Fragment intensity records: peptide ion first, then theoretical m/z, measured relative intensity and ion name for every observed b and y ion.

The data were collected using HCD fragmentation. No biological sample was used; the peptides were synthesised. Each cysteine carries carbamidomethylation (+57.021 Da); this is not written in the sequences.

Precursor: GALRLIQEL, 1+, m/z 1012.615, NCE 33
132.102 : 140 y1
242.150 : 524 b3
398.251 : 999 b4
511.335 : 168 b5
624.419 : 312 b6
752.478 : 316 b7
771.472 : 209 y6
881.520 : 917 b8
884.556 : 157 y7

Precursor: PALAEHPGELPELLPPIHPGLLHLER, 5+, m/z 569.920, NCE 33
169.097 : 111 b2
175.119 : 66 y1
277.656 : 30 y4++
282.181 : 35 b3
353.218 : 19 b4
417.246 : 69 y3
427.919 : 54 y11+++
451.722 : 100 b9++
460.270 : 400 y12+++
467.777 : 125 y8++
508.264 : 232 b10++
536.307 : 89 y9++
554.305 : 60 y4
556.790 : 69 b11++
592.849 : 28 y10++
619.320 : 92 b6
621.312 : 486 b12++
641.375 : 231 y11++
667.389 : 26 y5
677.854 : 80 b13++
689.901 : 999 y12++
746.443 : 35 y13++
837.494 : 42 y7
855.471 : 37 y23+++
902.437 : 70 b9
934.547 : 307 y8
1015.521 : 195 b10
1071.606 : 51 y9
1184.690 : 20 y10
1241.616 : 111 b12
1281.743 : 30 y11
1354.700 : 19 b13

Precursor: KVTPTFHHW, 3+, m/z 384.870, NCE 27
205.097 : 208 y1
228.171 : 52 b2
240.111 : 103 y3++
264.163 : 8 b5++
313.645 : 144 y4++
329.218 : 230 b3
342.156 : 639 y2
364.169 : 34 y5++
406.227 : 16 b7++
412.696 : 999 y6++
426.271 : 66 b4
463.219 : 422 y7++
474.756 : 57 b8++
479.215 : 394 y3
512.754 : 59 y8++
527.319 : 100 b5
626.283 : 302 y4
674.387 : 14 b6
727.331 : 150 y5
811.446 : 104 b7
824.384 : 259 y6
925.432 : 11 y7

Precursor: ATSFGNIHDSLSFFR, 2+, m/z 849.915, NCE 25
173.092 : 68 b2
175.119 : 182 y1
260.124 : 33 b3
322.187 : 127 y2
407.193 : 27 b4
436.219 : 12 y7++
464.214 : 48 b5
469.256 : 135 y3
504.749 : 91 y8++
556.288 : 263 y4
578.257 : 144 b6
618.312 : 149 y10++
646.823 : 464 y11++
669.372 : 94 y5
691.341 : 250 b7
720.357 : 600 y12++
756.404 : 377 y6
763.873 : 999 y13++
814.397 : 250 y14++
828.400 : 302 b8
871.431 : 502 y7
943.427 : 146 b9
1008.490 : 893 y8
1030.459 : 36 b10
1121.574 : 197 y9
1143.543 : 75 b11
1230.575 : 38 b12
1235.617 : 91 y10
1292.638 : 212 y11
1377.643 : 28 b13
1439.707 : 38 y12
1524.712 : 50 b14
1526.739 : 40 y13

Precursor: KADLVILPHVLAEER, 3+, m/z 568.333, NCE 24
175.119 : 71 y1
200.139 : 87 b2
304.162 : 365 y2
315.166 : 113 b3
320.705 : 10 b6++
358.701 : 13 y6++
377.247 : 39 b7++
425.773 : 24 b8++
427.230 : 81 y7++
428.250 : 61 b4
433.204 : 46 y3
475.756 : 803 y8++
494.303 : 999 b9++
504.241 : 250 y4
527.319 : 126 b5
532.298 : 177 y9++
543.837 : 680 b10++
588.840 : 205 y10++
600.379 : 212 b11++
617.325 : 681 y5
635.898 : 92 b12++
638.375 : 199 y11++
640.403 : 211 b6
694.917 : 153 y12++
700.419 : 250 b13++
716.394 : 391 y6
752.430 : 271 y13++
753.487 : 289 b7
764.940 : 35 b14++
787.949 : 386 y14++
850.540 : 50 b8
853.453 : 85 y7
950.505 : 305 y8
987.599 : 29 b9
1063.589 : 44 y9
1176.674 : 39 y10

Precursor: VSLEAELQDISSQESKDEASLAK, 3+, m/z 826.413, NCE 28
147.113 : 261 y1
187.108 : 280 b2
331.234 : 103 y3
429.234 : 240 b4
500.271 : 106 b5
629.314 : 256 b6
690.336 : 203 y13++
733.373 : 340 y7
742.398 : 140 b7
746.878 : 165 y14++
804.392 : 477 y15++
868.421 : 612 y16++
924.963 : 690 y17++
948.500 : 422 y9
989.484 : 453 y18++
1025.003 : 999 y19++
1077.542 : 251 y10
1089.524 : 733 y20++
1146.066 : 264 y21++
1189.582 : 329 y22++
1379.665 : 141 y13

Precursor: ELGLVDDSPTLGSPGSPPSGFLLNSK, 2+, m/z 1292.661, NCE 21
147.113 : 8 y1
234.145 : 80 y2
300.155 : 18 b3
348.188 : 151 y3
413.239 : 42 b4
461.272 : 105 y4
512.308 : 104 b5
574.356 : 67 y5
627.335 : 59 b6
721.424 : 20 y6
742.362 : 98 b7
778.446 : 62 y7
829.394 : 178 b8
865.478 : 9 y8
878.467 : 60 y18++
921.983 : 24 y19++
962.531 : 49 y9
979.497 : 15 y20++
1027.494 : 70 b10
1037.010 : 55 y21++
1059.583 : 999 y10
1086.545 : 101 y22++
1140.578 : 268 b11
1143.087 : 36 y23++
1146.615 : 57 y11
1171.597 : 141 y24++
1197.600 : 90 b12
1203.637 : 28 y12
1228.139 : 8 y25++
1284.632 : 493 b13
1300.690 : 779 y13
1381.685 : 11 b14
1387.722 : 139 y14
1438.706 : 30 b15
1444.743 : 452 y15
1525.738 : 354 b16
1557.827 : 73 y16
1622.791 : 8 b17
1658.875 : 16 y17
1755.928 : 202 y18
1806.876 : 19 b19
1842.960 : 70 y19
1957.987 : 32 y20

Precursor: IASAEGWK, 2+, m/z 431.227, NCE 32
147.113 : 750 y1
185.128 : 349 b2
333.192 : 357 y2
390.214 : 872 y3
519.256 : 504 y4
590.293 : 205 y5
677.325 : 691 y6
748.362 : 999 y7